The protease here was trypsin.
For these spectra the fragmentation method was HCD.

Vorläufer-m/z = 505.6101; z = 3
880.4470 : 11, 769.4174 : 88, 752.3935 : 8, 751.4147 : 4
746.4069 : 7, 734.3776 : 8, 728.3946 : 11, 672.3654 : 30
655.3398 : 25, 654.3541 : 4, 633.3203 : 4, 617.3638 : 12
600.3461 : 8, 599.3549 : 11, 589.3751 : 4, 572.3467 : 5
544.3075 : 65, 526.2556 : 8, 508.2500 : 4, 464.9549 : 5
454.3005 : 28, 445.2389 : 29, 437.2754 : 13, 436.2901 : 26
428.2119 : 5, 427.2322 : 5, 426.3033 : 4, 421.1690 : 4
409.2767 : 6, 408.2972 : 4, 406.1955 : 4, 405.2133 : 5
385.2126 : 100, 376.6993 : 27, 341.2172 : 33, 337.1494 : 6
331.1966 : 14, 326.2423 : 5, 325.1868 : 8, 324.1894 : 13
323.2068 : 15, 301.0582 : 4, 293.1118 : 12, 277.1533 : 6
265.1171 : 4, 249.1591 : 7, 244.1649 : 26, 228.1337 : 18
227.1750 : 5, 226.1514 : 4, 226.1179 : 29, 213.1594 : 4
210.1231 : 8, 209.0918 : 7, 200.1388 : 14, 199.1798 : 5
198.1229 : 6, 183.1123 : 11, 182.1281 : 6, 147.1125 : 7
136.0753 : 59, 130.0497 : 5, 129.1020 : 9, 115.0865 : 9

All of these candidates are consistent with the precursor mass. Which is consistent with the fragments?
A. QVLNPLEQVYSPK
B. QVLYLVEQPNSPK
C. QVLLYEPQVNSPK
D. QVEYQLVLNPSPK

The answer is C.

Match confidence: secure
Fragment assignments: 147.1125 -> y1; 244.1649 -> y2; 331.1966 -> y3; 445.2389 -> y4; 544.3075 -> y5; 672.3654 -> y6; 769.4174 -> y7; 385.2126 -> y7^2; 228.1337 -> b2; 341.2172 -> b3; 454.3005 -> b4; 617.3638 -> b5; 746.4069 -> b6; 129.1020 -> y1-H2O; 427.2322 -> y4-H2O; 428.2119 -> y4-NH3; 654.3541 -> y6-H2O; 655.3398 -> y6-NH3; 751.4147 -> y7-H2O; 752.3935 -> y7-NH3; 376.6993 -> y7-NH3^2; 880.4470 -> y8-H2O; 210.1231 -> b2-H2O; 323.2068 -> b3-H2O; 324.1894 -> b3-NH3; 436.2901 -> b4-H2O; 437.2754 -> b4-NH3; 599.3549 -> b5-H2O; 728.3946 -> b6-H2O; 200.1388 -> a2; 426.3033 -> a4; 198.1229 -> internal PQ-CO; 199.1798 -> internal LL-CO; 213.1594 -> internal VL; 226.1179 -> internal PQ; 227.1750 -> internal LL; 249.1591 -> internal LY-CO; 265.1171 -> internal YE-CO; 277.1533 -> internal LY; 293.1118 -> internal YE; 325.1868 -> internal PQV; 326.2423 -> internal VLL; 406.1955 -> internal LYE; 136.0753 -> imm. Y